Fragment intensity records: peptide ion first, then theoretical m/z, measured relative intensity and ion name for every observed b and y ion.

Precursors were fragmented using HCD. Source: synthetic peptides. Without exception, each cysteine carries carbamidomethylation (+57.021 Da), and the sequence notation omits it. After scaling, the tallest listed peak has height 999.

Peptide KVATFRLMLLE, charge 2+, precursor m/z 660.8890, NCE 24
148.060	134	y1
228.171	157	b2
261.145	224	y2
299.208	51	b3
374.229	51	y3
400.255	29	b4
474.278	58	b8 2+
505.269	21	y4
530.820	380	b9 2+
547.324	12	b5
587.362	999	b10 2+
703.425	25	b6
774.454	33	y6
816.509	27	b7
921.523	60	y7
947.549	90	b8
1022.570	105	y8
1060.634	120	b9
1093.607	457	y9
1173.718	38	b10
1192.676	222	y10

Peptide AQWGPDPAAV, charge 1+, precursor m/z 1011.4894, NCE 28
189.123	17	y2
200.103	181	b2
260.160	21	y3
357.213	885	y4
386.182	126	b3
443.204	249	b4
472.240	27	y5
540.257	23	b5
569.293	626	y6
626.314	622	y7
655.283	197	b6
752.336	37	b7
812.394	999	y8
823.373	356	b8
894.410	339	b9

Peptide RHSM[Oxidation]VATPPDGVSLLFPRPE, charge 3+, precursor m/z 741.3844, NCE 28
148.060	11	y1
245.113	73	y2
264.621	60	b4 2+
294.167	42	b2
314.155	121	b5 2+
349.674	99	b6 2+
400.198	79	b7 2+
401.214	43	y3
448.724	68	b8 2+
497.250	26	b9 2+
498.267	639	y4
528.235	55	b4
554.764	52	b10 2+
583.275	251	b11 2+
627.303	68	b5
632.809	164	b12 2+
645.336	744	y5
663.856	60	y12 2+
676.325	237	b13 2+
698.340	234	b6
712.383	999	y13 2+
732.867	115	b14 2+
758.420	605	y6
789.409	60	b15 2+
799.388	915	b7
871.504	198	y7
896.441	23	b8
958.536	544	y8
964.993	25	y18 2+
989.520	32	b18 2+
1108.520	50	b10
1114.625	72	y10
1165.542	97	b11
1229.652	57	y11
1264.610	46	b12
1326.705	185	y12
1351.642	19	b13
1423.758	63	y13

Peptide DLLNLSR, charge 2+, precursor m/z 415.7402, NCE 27
175.119	54	y1
229.118	410	b2
262.151	101	y2
301.685	39	y5 2+
342.202	34	b3
375.235	168	y3
456.245	11	b4
489.278	763	y4
569.329	5	b5
602.362	999	y5
715.446	3	y6

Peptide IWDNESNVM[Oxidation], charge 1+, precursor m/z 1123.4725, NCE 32
166.053	761	y1
265.122	999	y2
300.171	767	b2
379.165	193	y3
415.198	503	b3
466.197	392	y4
529.241	306	b4
595.239	164	y5
658.283	725	b5
709.282	55	y6
745.315	188	b6
824.309	367	y7
859.358	276	b7
958.427	371	b8

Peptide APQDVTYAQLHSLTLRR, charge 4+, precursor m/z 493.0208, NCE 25
169.097	375	b2
175.119	62	y1
294.847	129	y7 3+
297.156	69	b3
329.722	17	y5 2+
332.542	104	y8 3+
373.238	149	y6 2+
375.228	78	y9 3+
398.907	236	y10 3+
412.183	155	b4
441.767	895	y7 2+
453.261	335	y11 3+
486.944	906	y12 3+
498.309	855	y8 2+
511.251	189	b5
519.967	233	y13 3+
558.309	452	y14 3+
562.338	833	y9 2+
597.857	999	y10 2+
598.988	29	b16 3+
600.995	486	y15 3+
612.299	167	b6
612.804	16	b11 2+
633.346	349	y16 3+
679.389	573	y11 2+
729.912	639	y12 2+
775.362	109	b7
779.447	107	y13 2+
836.960	64	y14 2+
846.399	42	b8
974.458	52	b9

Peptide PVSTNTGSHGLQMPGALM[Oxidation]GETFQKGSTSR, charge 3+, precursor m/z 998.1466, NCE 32
175.119	508	y1
197.128	493	b2
284.160	249	b3
506.265	194	y9 2+
507.252	493	y5
526.262	177	b11 2+
590.291	471	b12 2+
635.347	235	y6
657.320	188	b7
729.356	272	y13 2+
763.406	222	y7
768.367	513	b16 2+
841.912	999	y16 2+
881.411	277	b9
898.427	370	b18 2+
907.432	198	y17 2+
910.474	227	y8
938.433	208	b10
1011.522	292	y9
1051.517	211	b11
1056.514	310	y20 2+
1179.575	460	b12
1197.586	881	y11
1304.616	271	y25 2+
1310.616	717	b13
1457.705	156	y13
1648.811	201	b17
1682.817	235	y16

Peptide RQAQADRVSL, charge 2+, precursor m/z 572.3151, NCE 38
132.102	166	y1
219.134	424	y2
278.154	24	b5 2+
285.167	113	b2
318.202	22	y3
335.667	33	b6 2+
356.204	128	b3
413.718	844	b7 2+
463.252	122	b8 2+
474.303	717	y4
484.263	400	b4
494.265	9	y9 2+
506.768	312	b9 2+
555.300	456	b5
589.330	52	y5
660.367	121	y6
670.327	999	b6
788.426	125	y7
859.463	393	y8
987.522	307	y9

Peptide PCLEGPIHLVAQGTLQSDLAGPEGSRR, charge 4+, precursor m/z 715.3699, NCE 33
175.119	177	y1
238.140	63	y4 2+
258.091	413	b2
371.175	164	b3
379.699	31	y7 2+
415.217	28	y8 2+
452.721	870	b8 2+
471.759	383	y9 2+
475.274	67	y4
500.217	99	b4
509.263	359	b9 2+
529.273	33	y10 2+
557.239	68	b5
558.797	129	b10 2+
572.789	80	y11 2+
594.316	55	b11 2+
604.316	26	y5
636.818	76	y12 2+
686.856	59	b13 2+
693.360	125	y13 2+
698.035	164	y20 3+
737.380	28	b14 2+
743.884	82	y14 2+
758.390	62	y7
767.376	286	b7
768.080	52	y22 3+
772.395	364	y15 2+
787.087	171	y23 3+
830.102	144	y24 3+
836.424	342	y16 2+
867.796	241	y25 3+
871.943	665	y17 2+
904.435	122	b8
921.477	999	y18 2+
942.512	103	y9
978.019	436	y19 2+
1046.548	161	y20 2+
1151.617	41	y22 2+

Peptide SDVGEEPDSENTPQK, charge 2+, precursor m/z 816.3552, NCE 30
147.113	62	y1
203.066	83	b2
302.135	94	b3
359.156	90	b4
372.224	280	y3
473.272	35	y4
488.199	95	b5
508.238	147	y9 2+
587.315	43	y5
617.241	109	b6
716.357	34	y6
803.389	87	y7
918.416	70	y8
1015.469	999	y9
1144.512	243	y10
1273.554	71	y11
1330.576	198	y12

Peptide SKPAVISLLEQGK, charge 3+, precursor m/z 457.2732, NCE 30
147.113	86	y1
157.097	7	b3 2+
204.134	108	y2
216.134	100	b2
231.121	9	y4 2+
242.150	35	b5 2+
287.663	108	y5 2+
298.692	25	b6 2+
332.193	216	y3
342.208	101	b7 2+
344.205	67	y6 2+
384.224	65	b4
387.721	27	y7 2+
398.750	15	b8 2+
455.292	38	b9 2+
461.235	516	y4
483.293	709	b5
574.320	999	y5
577.843	41	y11 2+
596.377	157	b6
683.409	193	b7
687.404	293	y6
774.436	666	y7
796.493	112	b8
887.520	42	y8
986.588	16	y9

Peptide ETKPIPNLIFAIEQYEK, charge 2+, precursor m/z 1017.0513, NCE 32
147.113	140	y1
276.155	127	y2
359.193	85	b3
439.219	193	y3
456.245	109	b4
567.277	133	y4
569.329	162	b5
696.320	242	y5
732.890	160	y12 2+
809.404	158	y6
837.959	65	y14 2+
880.441	210	y7
893.509	36	b8
902.006	150	y15 2+
1006.593	65	b9
1027.510	361	y8
1140.594	165	y9
1224.699	33	b11
1253.678	103	y10
1337.783	36	b12
1367.721	38	y11
1464.773	999	y12
1577.857	50	y13
1674.910	413	y14